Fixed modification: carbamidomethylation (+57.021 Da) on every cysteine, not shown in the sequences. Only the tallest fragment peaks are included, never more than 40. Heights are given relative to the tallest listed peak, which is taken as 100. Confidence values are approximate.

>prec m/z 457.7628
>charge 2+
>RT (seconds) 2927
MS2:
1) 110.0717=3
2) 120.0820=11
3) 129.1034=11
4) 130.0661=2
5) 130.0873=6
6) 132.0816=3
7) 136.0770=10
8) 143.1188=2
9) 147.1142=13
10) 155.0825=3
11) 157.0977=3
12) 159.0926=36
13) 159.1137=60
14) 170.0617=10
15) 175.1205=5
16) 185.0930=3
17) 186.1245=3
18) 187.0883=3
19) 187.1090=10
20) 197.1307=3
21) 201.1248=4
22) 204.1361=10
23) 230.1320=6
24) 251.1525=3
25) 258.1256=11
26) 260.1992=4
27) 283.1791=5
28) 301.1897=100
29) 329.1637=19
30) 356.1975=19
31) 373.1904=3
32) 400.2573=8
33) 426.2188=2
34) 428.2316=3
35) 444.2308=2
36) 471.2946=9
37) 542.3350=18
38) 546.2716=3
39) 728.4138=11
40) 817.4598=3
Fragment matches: y1-H2O = 129.1034, y1-NH3 = 130.0873, y1 = 147.1142, int. PG = 155.0825, immonium W = 159.0926, a2 = 159.1137, y2-H2O = 186.1245, b2 = 187.1090, int. VP = 197.1307, y2 = 204.1361, int. WA-CO = 230.1320, int. WA = 258.1256, y3-H2O = 283.1791, y3 = 301.1897, int. WAA = 329.1637, y7-NH3++ = 356.1975, b3 = 373.1904, y4 = 400.2573, b4-H2O = 426.2188, int. VWAA = 428.2316, b4 = 444.2308, y5 = 471.2946, y6 = 542.3350, y7 = 728.4138
Suggested sequence: SVWAAVPGK (confidence 0.99)
Modified residues: none; Chemical formula: C43H67N11O11; Error: +9.7 ppm; Cleavages seen: 7 of 8; Species: Homo sapiens; Measured neutral mass: 913.511 Da; Termini: one end was not made by the enzyme

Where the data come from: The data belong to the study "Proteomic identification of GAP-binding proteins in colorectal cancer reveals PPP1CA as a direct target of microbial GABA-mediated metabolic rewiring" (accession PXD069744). Organism: Homo sapiens. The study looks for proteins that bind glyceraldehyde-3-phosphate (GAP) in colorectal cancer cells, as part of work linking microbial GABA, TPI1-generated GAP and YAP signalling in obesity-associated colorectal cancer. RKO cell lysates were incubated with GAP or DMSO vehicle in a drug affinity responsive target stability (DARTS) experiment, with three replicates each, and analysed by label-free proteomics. Sample details: strain: RKO; material: cell lysate; health: colorectal cancer; treatment: vehicle (DMSO). Proteolytic enzyme: trypsin. Mass spectrometer: Orbitrap Fusion Lumos. Fragmentation method: HCD.